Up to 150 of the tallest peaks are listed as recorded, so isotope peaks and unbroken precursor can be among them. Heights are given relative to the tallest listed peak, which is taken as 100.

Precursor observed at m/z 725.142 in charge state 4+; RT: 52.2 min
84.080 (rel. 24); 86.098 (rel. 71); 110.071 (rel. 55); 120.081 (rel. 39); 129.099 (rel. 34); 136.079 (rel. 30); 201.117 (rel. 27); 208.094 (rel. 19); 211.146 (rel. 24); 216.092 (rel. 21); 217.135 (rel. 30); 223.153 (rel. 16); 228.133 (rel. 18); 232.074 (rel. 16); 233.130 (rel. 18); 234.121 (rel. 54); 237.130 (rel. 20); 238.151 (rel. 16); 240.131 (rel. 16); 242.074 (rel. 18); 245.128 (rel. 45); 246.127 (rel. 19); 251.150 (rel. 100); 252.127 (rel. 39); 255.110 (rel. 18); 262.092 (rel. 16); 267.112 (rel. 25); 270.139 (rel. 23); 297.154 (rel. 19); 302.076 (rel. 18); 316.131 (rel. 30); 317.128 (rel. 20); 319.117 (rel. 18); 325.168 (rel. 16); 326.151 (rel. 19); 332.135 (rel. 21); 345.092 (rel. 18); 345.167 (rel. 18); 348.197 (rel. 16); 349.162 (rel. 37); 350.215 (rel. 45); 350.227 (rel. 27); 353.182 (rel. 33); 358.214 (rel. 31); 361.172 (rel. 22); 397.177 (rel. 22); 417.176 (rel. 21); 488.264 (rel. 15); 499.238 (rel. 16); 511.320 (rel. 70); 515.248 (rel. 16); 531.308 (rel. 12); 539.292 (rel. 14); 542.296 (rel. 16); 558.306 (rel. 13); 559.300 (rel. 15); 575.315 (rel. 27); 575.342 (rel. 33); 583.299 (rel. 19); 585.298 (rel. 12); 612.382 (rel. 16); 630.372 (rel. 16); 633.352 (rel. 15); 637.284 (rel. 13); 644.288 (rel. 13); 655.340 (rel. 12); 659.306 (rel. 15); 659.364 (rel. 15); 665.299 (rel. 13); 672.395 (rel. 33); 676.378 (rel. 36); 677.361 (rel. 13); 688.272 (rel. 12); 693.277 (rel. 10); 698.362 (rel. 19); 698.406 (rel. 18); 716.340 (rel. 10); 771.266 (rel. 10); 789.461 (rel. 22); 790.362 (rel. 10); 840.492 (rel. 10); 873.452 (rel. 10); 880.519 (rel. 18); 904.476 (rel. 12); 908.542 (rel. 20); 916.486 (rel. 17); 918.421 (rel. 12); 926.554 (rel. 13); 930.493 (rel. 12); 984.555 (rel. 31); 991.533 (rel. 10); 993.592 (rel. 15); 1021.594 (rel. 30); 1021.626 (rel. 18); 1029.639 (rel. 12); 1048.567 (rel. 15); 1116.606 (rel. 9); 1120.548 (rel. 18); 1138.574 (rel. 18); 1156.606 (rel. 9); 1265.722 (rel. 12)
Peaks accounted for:
b2 251.15
imm L/I 86.10
b9^2+ 511.32
imm H 110.07
b3 350.22
imm F 120.08
int PNH 349.16
y6 676.38
y1-H2O 129.10
int IPF 358.21
b9 1021.59
int PAM(ox) 316.13
y5 575.32
imm K-NH3 84.08
y7 789.46
int TPAM(ox) 417.18
b8 908.54
b6 698.36
int GIG 228.13
a8 880.52
b17-H2O^2+ 916.49
y6-CH4SO 612.38
a2 223.15
a9 993.59
y10 1048.57
int PNHPI 559.30
b11^2+ 633.35
int PFIEGD 659.31
y6-NH3 659.36
y5-NH3 558.31
y8 904.48
y18-NH3^2+ 930.49
b11 1265.72
y8-CH4SO 840.49
y9 991.53
Best match: LHVPNHPIIPFIEGDGIGSDITPAM(ox)IK
Est. probability: 90%
PTMs: oxidation on M25; Chemical formula: C132H209N33O38S; Theoretical neutral mass: 2896.5157 Da; Intensity explained: 43%; Cleavages seen: 12 of 26; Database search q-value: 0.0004; Residues whose order the peaks leave open: L1-H2, P4-H6, P7-I8, P10-F11, I12-I17, P23-K27

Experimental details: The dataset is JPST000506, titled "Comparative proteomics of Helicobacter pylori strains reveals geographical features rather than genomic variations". Conditions of this sample: organism: Helicobacter pylori. Proteolysis was carried out with trypsin.